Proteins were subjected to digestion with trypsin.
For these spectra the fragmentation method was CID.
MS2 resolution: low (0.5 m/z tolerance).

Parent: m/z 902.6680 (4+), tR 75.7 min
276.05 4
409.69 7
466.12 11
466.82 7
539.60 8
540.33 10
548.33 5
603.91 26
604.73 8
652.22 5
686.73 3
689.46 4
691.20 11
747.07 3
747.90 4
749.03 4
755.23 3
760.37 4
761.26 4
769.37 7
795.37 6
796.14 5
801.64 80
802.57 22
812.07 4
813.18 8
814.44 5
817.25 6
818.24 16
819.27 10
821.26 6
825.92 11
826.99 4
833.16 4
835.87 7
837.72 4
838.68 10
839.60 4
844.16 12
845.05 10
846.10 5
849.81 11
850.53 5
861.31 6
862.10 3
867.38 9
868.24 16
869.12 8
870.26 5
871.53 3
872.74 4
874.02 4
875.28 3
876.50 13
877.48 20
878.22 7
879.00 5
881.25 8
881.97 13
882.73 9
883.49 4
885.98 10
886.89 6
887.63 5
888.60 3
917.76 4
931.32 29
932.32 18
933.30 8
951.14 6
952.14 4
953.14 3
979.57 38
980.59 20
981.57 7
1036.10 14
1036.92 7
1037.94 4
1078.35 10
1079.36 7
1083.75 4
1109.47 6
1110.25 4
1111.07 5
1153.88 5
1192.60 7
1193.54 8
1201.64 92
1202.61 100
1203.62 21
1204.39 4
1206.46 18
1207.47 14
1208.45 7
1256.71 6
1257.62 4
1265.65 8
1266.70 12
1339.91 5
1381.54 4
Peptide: (+57.02)-FRC(+57.02)PEALFQPSFLGM(+15.99)ESC(+57.02)GIHETTFNSIMK
Certainty: weak, 60%
Alternative assignments: (+57.02)-FRC(+57.02)PEALFQPSFLGMESC(+57.02)GIHETTFNSIM(+15.99)K, very weak, 5%; FRC(+57.02)PE(+57.02)ALFQPSFLGM(+15.99)ESC(+57.02)GIHETTFNSIMK, very weak, 5%; something else, very weak, 30%
Measured neutral mass: 3606.643 Da
Marked peaks (top candidate): 466.12 b7++, 539.60 b8++, 603.91 b9++, 691.20 y18+++, 801.64 y21+++, 818.24 b6, 819.27 b6 isotope, 825.92 b13++, 844.16 y22+++, 877.48 y15++, 931.32 b7, 932.32 b7 isotope, 979.57 y17++, 1036.10 y18++ or b17++, 1078.35 b8, 1079.36 b8 isotope, 1109.47 y19++, 1201.64 y21++, 1206.46 b9, 1265.65 y22++